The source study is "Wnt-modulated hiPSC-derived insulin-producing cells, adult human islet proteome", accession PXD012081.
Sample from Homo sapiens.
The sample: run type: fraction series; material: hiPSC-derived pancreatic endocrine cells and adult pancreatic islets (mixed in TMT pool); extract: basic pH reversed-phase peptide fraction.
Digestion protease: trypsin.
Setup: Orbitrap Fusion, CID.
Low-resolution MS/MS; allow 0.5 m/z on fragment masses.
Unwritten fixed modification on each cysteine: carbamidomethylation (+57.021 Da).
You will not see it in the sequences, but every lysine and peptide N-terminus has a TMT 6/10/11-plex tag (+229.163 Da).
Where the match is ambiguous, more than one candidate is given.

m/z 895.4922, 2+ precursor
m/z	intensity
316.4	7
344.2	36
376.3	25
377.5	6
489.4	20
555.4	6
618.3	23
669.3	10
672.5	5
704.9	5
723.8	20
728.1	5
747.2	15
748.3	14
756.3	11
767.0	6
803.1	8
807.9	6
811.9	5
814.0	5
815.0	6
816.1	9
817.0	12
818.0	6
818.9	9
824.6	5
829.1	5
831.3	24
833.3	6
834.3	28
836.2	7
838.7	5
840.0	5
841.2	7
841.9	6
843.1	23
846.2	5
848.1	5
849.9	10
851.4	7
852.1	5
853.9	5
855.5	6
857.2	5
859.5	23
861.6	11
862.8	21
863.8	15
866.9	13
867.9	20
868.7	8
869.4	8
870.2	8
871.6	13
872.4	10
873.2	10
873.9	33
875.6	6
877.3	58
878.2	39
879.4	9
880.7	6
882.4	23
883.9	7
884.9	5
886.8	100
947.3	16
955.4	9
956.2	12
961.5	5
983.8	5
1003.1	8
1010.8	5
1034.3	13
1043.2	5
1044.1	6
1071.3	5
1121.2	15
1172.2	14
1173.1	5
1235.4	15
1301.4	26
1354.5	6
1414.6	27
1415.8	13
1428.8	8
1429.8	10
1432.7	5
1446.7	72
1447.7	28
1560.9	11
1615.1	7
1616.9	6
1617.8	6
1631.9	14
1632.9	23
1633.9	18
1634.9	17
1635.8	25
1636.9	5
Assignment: NPNNSSLSEEIK
P(correct): 0.99
Mods: only the fixed ones | Monoisotopic mass: 1788.9623 Da | Error: +4.2 ppm | Cleavages seen: 10 of 11 | Source protein: Ferry endosomal RAB5 effector complex subunit 3 (FERRY3, Q9NQ89) | Position in protein: 236-247 | Neutral mass: 1788.970 Da | Order taken from the database: P2-N3
Ions assigned: 344.2 b1 | 376.3 y1 | 489.4 y2 | 555.4 b3 | 618.3 y3 | 669.3 b4 | 723.8 y11++ | 747.2 y4 | 756.3 b5 | 834.3 y5 | 886.8 prec-H2O++ | 947.3 y6 | 1235.4 y9 | 1301.4 b10 | 1414.6 b11 | 1428.8 y11-H2O | 1429.8 y11-NH3 | 1446.7 y11 | 1447.7 y11 13C